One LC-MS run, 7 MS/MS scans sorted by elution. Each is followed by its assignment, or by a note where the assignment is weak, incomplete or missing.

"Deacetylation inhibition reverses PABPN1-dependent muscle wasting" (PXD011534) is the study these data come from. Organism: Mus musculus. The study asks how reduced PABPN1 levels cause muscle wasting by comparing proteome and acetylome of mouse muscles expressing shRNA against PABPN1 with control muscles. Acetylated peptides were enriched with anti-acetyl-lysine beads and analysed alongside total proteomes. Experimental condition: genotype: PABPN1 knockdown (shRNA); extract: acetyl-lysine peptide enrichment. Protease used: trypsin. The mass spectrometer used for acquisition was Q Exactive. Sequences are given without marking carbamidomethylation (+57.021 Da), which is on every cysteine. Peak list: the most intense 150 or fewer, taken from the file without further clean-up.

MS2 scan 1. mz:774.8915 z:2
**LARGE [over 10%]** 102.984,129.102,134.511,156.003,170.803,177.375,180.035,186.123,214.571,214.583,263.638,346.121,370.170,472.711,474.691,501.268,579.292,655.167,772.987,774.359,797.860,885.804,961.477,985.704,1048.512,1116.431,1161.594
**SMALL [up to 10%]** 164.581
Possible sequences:
* SDGKISEQSDAK[Carbamyl]LK | 0.35
* something unlisted | 0.65
Fragment annotation:
- 129.10: y1-H2O
- 370.17: b4-H2O
- 501.27: b5
- 961.48: y8
- 1048.51: y9
- 1161.59: y10

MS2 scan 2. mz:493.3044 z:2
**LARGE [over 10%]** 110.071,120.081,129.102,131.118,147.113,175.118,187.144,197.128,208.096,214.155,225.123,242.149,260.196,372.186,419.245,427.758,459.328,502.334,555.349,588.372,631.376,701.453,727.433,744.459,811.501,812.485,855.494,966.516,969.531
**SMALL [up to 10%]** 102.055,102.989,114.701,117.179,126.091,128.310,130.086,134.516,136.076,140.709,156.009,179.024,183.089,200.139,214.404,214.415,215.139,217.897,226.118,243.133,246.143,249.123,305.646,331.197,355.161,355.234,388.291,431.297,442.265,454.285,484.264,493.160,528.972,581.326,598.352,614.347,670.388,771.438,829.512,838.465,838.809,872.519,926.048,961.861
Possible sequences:
* IQLEAK[Carbamyl]IK | 0.90
Mass error: -2.6 ppm
Fragment annotation:
- 102.06: imm(E)
- 129.10: y1-H2O
- 130.09: y1-NH3
- 147.11: y1
- 214.16: a2
- 215.14: int. LE-CO
- 225.12: b2-NH3
- 242.15: b2
- 243.13: int. LE
- 260.20: y2
- 355.23: b3
- 372.19: int. EAK[Carbamyl]
- 427.76: y7-H2O²⁺
- 431.30: y3
- 502.33: y4
- 614.35: y5-NH3
- 631.38: y5
- 727.43: y6-NH3
- 744.46: y6
- 855.49: y7-NH3
- 872.52: y7

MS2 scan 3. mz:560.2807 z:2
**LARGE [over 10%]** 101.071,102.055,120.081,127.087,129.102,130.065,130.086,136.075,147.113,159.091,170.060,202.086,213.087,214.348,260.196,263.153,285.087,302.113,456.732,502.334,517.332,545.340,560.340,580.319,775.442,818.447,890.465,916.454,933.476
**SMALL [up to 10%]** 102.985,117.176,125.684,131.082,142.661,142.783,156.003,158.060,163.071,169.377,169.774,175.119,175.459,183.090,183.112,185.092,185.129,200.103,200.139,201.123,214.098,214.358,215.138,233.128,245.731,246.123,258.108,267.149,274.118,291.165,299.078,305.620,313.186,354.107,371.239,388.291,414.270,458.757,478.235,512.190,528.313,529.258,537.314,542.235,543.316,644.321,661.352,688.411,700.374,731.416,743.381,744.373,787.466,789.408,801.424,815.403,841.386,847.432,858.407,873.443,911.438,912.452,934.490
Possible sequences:
* WDSWNK[Carbamyl]LK | 0.85
* something unlisted | 0.15
Mass error: -3.6 ppm
Fragment annotation:
- 129.10: y1-H2O
- 130.09: y1-NH3
- 147.11: y1
- 159.09: imm(W)
- 260.20: y2
- 274.12: a2
- 302.11: b2
- 414.27: y3-NH3
- 528.31: y4-NH3
- 545.34: y4
- 731.42: y5
- 801.42: y6-NH3
- 818.45: y6
- 916.45: y7-NH3
- 933.48: y7

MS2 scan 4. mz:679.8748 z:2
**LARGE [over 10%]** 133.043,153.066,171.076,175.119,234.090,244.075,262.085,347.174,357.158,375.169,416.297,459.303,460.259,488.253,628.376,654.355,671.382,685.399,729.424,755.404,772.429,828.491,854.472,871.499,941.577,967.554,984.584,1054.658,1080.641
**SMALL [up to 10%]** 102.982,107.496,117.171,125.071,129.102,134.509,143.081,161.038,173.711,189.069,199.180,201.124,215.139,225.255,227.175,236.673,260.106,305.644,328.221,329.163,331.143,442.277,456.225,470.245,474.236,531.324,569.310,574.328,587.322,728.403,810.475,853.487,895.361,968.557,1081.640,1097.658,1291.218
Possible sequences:
* CTLLVTPDLK[Carbamyl]R | 0.90
Mass error: -2.7 ppm
Fragment annotation:
- 133.04: a1
- 175.12: y1
- 199.18: int. LL-CO
- 201.12: int. VT
- 215.14: int. TL
- 227.18: int. LL
- 234.09: a2
- 244.08: b2-H2O
- 262.09: b2
- 328.22: int. TLL
- 347.17: a3
- 357.16: b3-H2O
- 375.17: b3
- 442.28: y3-NH3
- 459.30: y3
- 460.26: a4
- 470.25: b4-H2O
- 488.25: b4
- 569.31: b5-H2O
- 574.33: y4
- 587.32: b5
- 654.36: y5-NH3
- 671.38: y5
- 755.40: y6-NH3
- 772.43: y6
- 853.49: y7-H2O
- 854.47: y7-NH3
- 871.50: y7
- 967.55: y8-NH3
- 968.56: y8-NH3 iso1
- 984.58: y8
- 1080.64: y9-NH3
- 1081.64: y9-NH3 iso1
- 1097.66: y9

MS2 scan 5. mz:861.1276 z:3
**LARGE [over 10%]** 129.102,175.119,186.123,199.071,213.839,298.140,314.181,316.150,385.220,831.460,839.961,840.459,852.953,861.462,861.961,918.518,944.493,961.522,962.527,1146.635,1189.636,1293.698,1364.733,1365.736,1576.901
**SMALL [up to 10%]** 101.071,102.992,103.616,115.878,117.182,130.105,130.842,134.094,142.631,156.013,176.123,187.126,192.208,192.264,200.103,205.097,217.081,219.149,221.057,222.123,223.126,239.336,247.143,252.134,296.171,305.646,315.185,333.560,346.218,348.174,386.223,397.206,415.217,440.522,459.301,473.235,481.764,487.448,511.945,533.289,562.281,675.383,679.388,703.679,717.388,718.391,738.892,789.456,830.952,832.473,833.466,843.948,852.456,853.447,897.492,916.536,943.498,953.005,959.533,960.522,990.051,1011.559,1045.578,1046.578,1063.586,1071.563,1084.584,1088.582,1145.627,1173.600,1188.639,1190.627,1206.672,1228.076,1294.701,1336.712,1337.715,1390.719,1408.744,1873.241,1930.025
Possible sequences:
* ESVVFVQTDKPVYKPGQSVK[Carbamyl]FR | 0.40
* something unlisted | 0.60
Fragment annotation:
- 101.07: imm(Q)
- 175.12: y1
- 176.12: y1 iso1
- 199.07: b2-H2O
- 217.08: b2
- 247.14: y3²⁺
- 298.14: b3-H2O
- 316.15: b3
- 397.21: b4-H2O
- 415.22: b4
- 473.24: int. QTDK
- 562.28: b5
- 679.39: y5
- 943.50: y8-H2O
- 944.49: y8-NH3
- 961.52: y8
- 962.53: y8 iso1
- 1576.90: y13

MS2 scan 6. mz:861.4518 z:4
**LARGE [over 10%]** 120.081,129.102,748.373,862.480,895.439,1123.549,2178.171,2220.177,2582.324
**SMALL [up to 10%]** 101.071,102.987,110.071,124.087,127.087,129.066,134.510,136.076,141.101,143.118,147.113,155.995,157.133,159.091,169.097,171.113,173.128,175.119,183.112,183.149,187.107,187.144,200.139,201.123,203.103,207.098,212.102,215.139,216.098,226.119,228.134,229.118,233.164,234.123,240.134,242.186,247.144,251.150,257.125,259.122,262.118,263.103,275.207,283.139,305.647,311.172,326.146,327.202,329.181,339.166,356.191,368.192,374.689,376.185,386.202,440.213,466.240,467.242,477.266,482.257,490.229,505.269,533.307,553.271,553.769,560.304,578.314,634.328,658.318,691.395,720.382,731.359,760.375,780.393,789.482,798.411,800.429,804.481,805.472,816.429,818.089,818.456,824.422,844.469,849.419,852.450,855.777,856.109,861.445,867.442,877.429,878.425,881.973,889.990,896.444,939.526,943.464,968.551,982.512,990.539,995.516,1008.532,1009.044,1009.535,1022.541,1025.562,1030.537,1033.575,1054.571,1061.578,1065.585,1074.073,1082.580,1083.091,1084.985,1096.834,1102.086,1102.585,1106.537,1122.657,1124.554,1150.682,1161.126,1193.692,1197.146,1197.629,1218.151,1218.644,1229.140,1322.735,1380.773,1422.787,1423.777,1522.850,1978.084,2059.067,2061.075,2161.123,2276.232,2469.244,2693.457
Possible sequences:
* LHGGTPANFLDVGGGATVQQVTEAFK[Carbamyl]LITSDKK | 0.85
* something unlisted | 0.15
Mass error: -3.2 ppm
Fragment annotation:
- 101.07: imm(Q)
- 110.07: imm(H)
- 120.08: imm(F)
- 129.07: int. GA
- 129.10: y1-H2O
- 141.10: int. PA-CO
- 147.11: y1
- 169.10: int. PA
- 173.13: int. TV-CO
- 183.11: int. TV-H2O
- 187.11: y3-NH3²⁺
- 187.14: int. IT-CO
- 200.14: int. VQ-CO
- 201.12: int. TV
- 215.14: int. IT
- 216.10: int. GGT
- 228.13: int. VQ
- 229.12: int. LD
- 234.12: int. NF-CO
- 251.15: b2
- 257.13: int. QQ
- 262.12: int. NF
- 275.21: y2
- 283.14: int. PAN
- 311.17: int. TVQ-H2O
- 329.18: int. TVQ
- 356.19: int. VQQ
- 374.69: b8²⁺
- 376.19: int. FLD
- 466.24: b5
- 467.24: b5 iso1
- 477.27: y4
- 490.23: int. NFLD
- 553.27: b11-H2O²⁺
- 553.77: b11-NH3²⁺
- 560.30: y5-H2O
- 578.31: y5
- 634.33: b7
- 658.32: int. PANFLD
- 691.40: y6
- 720.38: a8
- 748.37: b8
- 804.48: y7
- 867.44: a9
- 877.43: b9-H2O
- 878.43: b9-NH3
- 889.99: y15²⁺
- 895.44: b9
- 896.44: b9 iso1
- 939.53: y16²⁺
- 1008.53: b10
- 1009.54: b10 iso1
- 1025.56: y18²⁺
- 1074.07: y20-NH3²⁺
- 1082.58: y20²⁺
- 1102.09: y21-H2O²⁺
- 1102.59: y21-H2O²⁺ iso1
- 1106.54: b11-NH3
- 1122.66: y9
- 1123.55: b11
- 1124.55: b11 iso1
- 1193.69: y10
- 1218.15: y23²⁺
- 1218.64: y23²⁺ iso1
- 1322.74: y11
- 1423.78: y12
- 1522.85: y13

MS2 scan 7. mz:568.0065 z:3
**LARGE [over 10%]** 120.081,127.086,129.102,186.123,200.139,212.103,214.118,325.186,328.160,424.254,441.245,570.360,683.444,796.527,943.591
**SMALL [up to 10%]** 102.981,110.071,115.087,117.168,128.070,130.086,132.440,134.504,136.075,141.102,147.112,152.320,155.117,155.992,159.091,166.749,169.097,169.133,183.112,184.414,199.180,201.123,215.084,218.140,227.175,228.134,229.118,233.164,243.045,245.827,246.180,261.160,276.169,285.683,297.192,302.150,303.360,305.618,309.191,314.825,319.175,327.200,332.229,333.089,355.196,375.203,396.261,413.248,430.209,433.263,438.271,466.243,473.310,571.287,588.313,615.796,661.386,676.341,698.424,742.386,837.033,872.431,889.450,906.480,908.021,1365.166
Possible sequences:
* NVNIFK[Acetyl]FIIPNIVK with an M+1 precursor | 0.99
Fragment annotation:
- 120.08: imm(F)
- 129.10: y1-H2O
- 130.09: y1-NH3
- 147.11: y1
- 186.12: a2
- 199.18: int. II-CO
- 200.14: int. NI-CO
- 212.10: int. PN
- 214.12: b2
- 227.18: int. II
- 228.13: int. NI
- 233.16: int. IF-CO
- 246.18: y2
- 261.16: int. IF
- 285.68: y5²⁺
- 325.19: int. IPN
- 327.20: int. VNI
- 328.16: b3
- 375.20: int. NIF
- 413.25: a4
- 424.25: int. PNIV
- 438.27: int. IIPN
- 441.25: b4
- 473.31: y4
- 570.36: y5
- 571.29: b5-NH3
- 588.31: b5
- 683.44: y6
- 796.53: y7
- 943.59: y8